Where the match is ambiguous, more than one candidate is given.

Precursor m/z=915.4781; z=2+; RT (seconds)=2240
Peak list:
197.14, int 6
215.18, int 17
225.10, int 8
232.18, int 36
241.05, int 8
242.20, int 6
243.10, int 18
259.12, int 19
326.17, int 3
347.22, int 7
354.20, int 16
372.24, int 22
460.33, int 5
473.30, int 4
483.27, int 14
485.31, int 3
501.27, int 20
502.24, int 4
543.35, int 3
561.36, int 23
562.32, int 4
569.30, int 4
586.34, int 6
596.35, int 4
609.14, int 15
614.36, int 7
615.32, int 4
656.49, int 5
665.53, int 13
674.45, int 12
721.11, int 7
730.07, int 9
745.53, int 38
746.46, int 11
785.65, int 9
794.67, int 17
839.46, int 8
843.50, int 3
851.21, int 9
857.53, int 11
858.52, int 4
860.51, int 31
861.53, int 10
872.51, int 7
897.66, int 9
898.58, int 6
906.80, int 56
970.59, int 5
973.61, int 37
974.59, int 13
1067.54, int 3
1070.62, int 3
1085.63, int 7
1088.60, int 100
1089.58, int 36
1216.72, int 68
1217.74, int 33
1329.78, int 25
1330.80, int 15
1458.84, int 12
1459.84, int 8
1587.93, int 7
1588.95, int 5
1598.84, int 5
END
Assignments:
mz,ion
232.18,y2 +GR
347.22,y3 +D
460.33,y4 +L
561.36,y5 +T
674.45,y6 +I
745.53,y7 +A
860.51,y8 +D
973.61,y9 +L
1088.60,y10 +D
1216.72,y11 +K
609.14,y11 2+
1329.78,y12 +L
665.53,y12 2+
1458.84,y13 +E
730.07,y13 2+
1587.93,y14 +E
794.67,y14 2+
851.21,y15 2+ +L
243.10,b2 +EL
372.24,b3 +E
501.27,b4 +E
614.36,b5 +L
857.53,b7 +KD
970.59,b8 +L
1085.63,b9 +D
1598.84,b14
843.50,y8-NH3
1070.62,y10-H2O
721.11,y13-H2O 2+
785.65,y14-H2O 2+
225.10,b2-H2O
354.20,b3-H2O
483.27,b4-H2O
596.35,b5-H2O
839.46,b7-H2O
1067.54,b9-H2O
473.30,a4
586.34,a5
215.18,a2 or y2-NH3
906.80,precursor-H2O 2+
502.24,b4 isotope
562.32,y5 isotope
615.32,b5 isotope
746.46,y7 isotope
858.52,b7 isotope
861.53,y8 isotope
974.59,y9 isotope
1089.58,y10 isotope
1217.74,y11 isotope
1330.80,y12 isotope
1459.84,y13 isotope
1588.95,y14 isotope
Best hit: ELEELKDLDAITLDGR
Probability correct: 99%
Also possible: nothing close
Modified residues: none
Calculated mass: 1828.9418 Da
Explained intensity: 92%
Bonds covered: 14 of 15
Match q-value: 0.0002
Measured neutral mass: 1828.942 Da

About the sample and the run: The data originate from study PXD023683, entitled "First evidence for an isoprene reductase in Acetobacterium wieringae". Sample conditions: organism: enrichment culture (Acetobacterium wieringae and Comamonas sp.); material: cells; medium: H2/bicarbonate minimal medium; treatment: isoprene; time: 10 days. Proteolysis was carried out with trypsin. The measurements used Orbitrap Fusion Lumos as the mass spectrometer and HCD for fragmentation. Low-resolution MS/MS; allow 0.5 m/z on fragment masses.